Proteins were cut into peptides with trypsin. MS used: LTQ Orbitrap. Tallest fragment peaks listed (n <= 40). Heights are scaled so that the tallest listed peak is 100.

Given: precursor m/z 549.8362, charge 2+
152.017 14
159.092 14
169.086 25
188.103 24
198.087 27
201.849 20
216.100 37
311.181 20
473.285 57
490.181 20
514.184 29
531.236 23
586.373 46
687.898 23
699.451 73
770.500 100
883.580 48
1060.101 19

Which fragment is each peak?
| m/z | ion |
|---|---|
| 188.103 | a2 |
| 198.087 | b2-H2O |
| 216.100 | b2 |
| 473.285 | y5 |
| 586.373 | y6 |
| 699.451 | y7 |
| 770.500 | y8 |
| 883.580 | y9 |

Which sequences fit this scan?
NTLALILAGGR (very high, 99%)

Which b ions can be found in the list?
b2.